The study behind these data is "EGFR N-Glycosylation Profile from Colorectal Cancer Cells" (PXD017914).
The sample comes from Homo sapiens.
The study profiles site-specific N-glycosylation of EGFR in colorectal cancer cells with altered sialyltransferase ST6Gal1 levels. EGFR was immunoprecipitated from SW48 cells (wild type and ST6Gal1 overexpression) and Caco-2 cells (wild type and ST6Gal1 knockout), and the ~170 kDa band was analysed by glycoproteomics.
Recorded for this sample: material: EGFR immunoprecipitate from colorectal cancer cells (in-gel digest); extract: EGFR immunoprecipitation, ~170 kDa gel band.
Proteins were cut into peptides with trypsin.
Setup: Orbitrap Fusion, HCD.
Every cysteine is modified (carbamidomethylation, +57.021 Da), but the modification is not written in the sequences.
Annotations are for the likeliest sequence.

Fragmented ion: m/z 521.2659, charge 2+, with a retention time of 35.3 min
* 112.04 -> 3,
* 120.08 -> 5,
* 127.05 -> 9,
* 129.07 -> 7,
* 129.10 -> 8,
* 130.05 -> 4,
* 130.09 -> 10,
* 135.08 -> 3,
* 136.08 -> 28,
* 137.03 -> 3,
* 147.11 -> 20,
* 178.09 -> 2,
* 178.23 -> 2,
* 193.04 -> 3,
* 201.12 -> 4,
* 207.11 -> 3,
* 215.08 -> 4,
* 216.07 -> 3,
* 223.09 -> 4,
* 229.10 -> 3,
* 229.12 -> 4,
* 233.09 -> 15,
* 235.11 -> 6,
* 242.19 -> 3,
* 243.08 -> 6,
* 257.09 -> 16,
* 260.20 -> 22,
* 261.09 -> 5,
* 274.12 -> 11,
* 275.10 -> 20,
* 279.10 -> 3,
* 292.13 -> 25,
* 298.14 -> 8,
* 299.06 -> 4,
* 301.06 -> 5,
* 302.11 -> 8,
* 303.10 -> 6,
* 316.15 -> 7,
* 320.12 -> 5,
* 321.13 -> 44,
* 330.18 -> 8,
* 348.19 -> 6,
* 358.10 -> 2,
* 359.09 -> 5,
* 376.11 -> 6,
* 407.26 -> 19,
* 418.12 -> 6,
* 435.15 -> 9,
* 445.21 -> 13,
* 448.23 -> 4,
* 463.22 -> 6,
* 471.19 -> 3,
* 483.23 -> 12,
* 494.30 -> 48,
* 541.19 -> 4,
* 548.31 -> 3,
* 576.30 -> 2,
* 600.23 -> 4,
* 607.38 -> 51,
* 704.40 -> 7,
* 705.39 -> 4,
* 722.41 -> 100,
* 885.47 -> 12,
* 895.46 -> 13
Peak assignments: {"y1 +K": 147.11, "y2 +L": 260.20, "y3 +F": 407.26, "y4 +S": 494.30, "y5 +L": 607.38, "y6 +D": 722.41, "y7 +Y": 885.47, "b2 +[Acetyl]-NY": 320.12, "b3 +D": 435.15, "y1-H2O": 129.10, "y1-NH3": 130.09, "y2-H2O": 242.19, "y6-H2O": 704.40, "y6-NH3": 705.39, "b2-H2O": 302.11, "b2-NH3": 303.10, "b3-NH3": 418.12, "a1": 129.07, "a2": 292.13, "internal LS": 201.12, "internal SF-CO": 207.11, "internal DL": 229.12, "internal SF": 235.11, "internal YD": 279.10, "internal DLS-H2O": 298.14, "internal DLS": 316.15, "internal LSF-H2O": 330.18, "internal LSF": 348.19, "internal DLSF": 463.22, "Imm-F": 120.08, "Imm-Y": 136.08}
Suggested sequence: [Acetyl]-NYDLSFLK (60%); alternatively none of these (40%)
Neutral mass: 1040.517 Da